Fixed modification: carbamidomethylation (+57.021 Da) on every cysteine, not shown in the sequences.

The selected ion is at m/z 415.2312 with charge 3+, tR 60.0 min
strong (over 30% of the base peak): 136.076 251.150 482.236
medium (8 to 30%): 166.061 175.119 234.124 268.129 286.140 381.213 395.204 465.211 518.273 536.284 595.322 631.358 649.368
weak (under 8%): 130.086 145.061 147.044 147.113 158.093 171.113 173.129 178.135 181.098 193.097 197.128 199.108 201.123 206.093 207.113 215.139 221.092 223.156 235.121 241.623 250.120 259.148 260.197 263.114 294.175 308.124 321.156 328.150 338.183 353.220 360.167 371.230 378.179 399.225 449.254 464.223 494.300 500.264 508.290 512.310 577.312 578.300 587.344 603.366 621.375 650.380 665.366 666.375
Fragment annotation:
175.12 y1 +R
338.18 y2 +Y
395.20 y3 +G
482.24 y4 +S
241.62 y4++
595.32 y5 +I
251.15 b2 +IH
449.25 b4 +PT
536.28 b5 +S
649.37 b6 +I
158.09 y1-NH3
321.16 y2-NH3
378.18 y3-NH3
464.22 y4-H2O
465.21 y4-NH3
577.31 y5-H2O
578.30 y5-NH3
518.27 b5-H2O
631.36 b6-H2O
223.16 a2
508.29 a5
621.38 a6
145.06 internal SG
171.11 internal PT-CO
173.13 internal SI-CO
181.10 internal PT-H2O
193.10 internal GY-CO
199.11 internal PT
201.12 internal SI
221.09 internal GY
235.12 internal HP
268.13 internal PTS-H2O
286.14 internal PTS
308.12 internal SGY
371.23 internal IISG
399.23 internal PTSI
512.31 internal PTSII
136.08 imm Y
Sequences that fit: {"IHPTSIISGYR": "secure, 99%"}
Mods: none | Molecular formula: C56H90N16O16 | Cleavages seen: 8 of 10 | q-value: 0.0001 | Protein: T-complex protein 1 subunit alpha (101742382, A0A8R2AFN9) | Protein's organism: Bombyx mori | Measured neutral mass: 1242.672 Da

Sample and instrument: Organism of origin: Bombyx mori. Sample details: material: whole animal; time: egg, freshly laid (white); stage: egg. Protease for the digest: trypsin. The spectra come from Orbitrap Exploris 480, and fragmentation was by HCD.